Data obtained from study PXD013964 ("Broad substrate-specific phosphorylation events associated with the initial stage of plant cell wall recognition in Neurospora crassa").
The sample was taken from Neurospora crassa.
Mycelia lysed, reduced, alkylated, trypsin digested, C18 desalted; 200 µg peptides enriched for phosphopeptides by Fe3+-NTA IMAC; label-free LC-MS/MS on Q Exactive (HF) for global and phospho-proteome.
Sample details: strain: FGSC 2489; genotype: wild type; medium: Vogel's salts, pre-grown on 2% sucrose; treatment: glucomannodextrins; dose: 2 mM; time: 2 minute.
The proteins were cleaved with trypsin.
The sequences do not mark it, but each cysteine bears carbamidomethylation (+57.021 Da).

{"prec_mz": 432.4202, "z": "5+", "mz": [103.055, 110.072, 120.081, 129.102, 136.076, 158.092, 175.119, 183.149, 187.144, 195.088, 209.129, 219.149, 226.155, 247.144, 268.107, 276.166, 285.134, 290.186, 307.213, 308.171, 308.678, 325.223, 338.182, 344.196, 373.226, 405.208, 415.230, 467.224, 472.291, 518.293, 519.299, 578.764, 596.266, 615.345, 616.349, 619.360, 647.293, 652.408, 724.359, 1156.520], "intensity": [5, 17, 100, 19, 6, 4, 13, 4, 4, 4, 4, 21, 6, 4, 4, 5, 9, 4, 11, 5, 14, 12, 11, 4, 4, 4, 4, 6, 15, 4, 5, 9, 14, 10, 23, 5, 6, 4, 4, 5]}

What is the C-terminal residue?
Residue: arginine (R).

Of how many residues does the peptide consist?
Length: 19 residues.

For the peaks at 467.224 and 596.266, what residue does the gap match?
It works out to 129.042, which fits glutamate (E) (residue mass 129.043).

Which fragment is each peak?
mz,ion
175.119,y1
338.182,y2
467.224,y3
596.266,y4
724.359,y5
1156.520,y11
578.764,y11^2+
647.293,y12^2+
226.155,b2
325.223,b3
472.291,b4
619.360,b5
158.092,y1-17
209.129,b2-17
307.213,b3-18
195.088,int. HG
219.149,int. VF-28
247.144,int. VF
285.134,int. FH
344.196,int. PVF
110.072,immonium H
120.081,immonium F
136.076,immonium Y

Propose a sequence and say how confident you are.
KPVFFVFHGGSGSSKEEYR - 99%

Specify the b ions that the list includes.
b2, b3, b4 and b5.

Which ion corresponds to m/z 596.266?
You are looking at y4 at m/z 596.266, which corresponds to the last 4 residues (EEYR), charge 1+.